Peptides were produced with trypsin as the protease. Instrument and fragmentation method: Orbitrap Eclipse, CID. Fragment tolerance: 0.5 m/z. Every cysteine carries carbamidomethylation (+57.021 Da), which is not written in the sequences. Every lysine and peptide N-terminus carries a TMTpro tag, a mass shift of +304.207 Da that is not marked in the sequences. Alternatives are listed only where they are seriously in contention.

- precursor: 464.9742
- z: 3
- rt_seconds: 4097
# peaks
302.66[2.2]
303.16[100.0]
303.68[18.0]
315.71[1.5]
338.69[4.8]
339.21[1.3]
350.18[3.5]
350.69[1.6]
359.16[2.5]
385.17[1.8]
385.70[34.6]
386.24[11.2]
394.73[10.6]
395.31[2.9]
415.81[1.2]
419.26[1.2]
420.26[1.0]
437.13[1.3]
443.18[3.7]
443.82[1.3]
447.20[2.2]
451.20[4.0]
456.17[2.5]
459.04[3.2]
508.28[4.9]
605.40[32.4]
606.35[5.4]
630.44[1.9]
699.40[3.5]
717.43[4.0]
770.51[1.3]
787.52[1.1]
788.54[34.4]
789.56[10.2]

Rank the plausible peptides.
1. VLLSAPGK, 0.98

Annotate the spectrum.
y1 at 451.20, y2 at 508.28, y3 at 605.40, y3++ at 303.16, y4++ at 338.69, b4 at 717.43, b4++ at 359.16, b5 at 788.54, b5++ at 394.73, b6++ at 443.18, b4-H2O at 699.40, b4-H2O++ at 350.18, b5-H2O++ at 385.70, precursor-H2O+++ at 459.04, y3 isotope at 606.35, b5 isotope at 789.56

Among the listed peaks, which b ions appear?
b4, b5 and b6.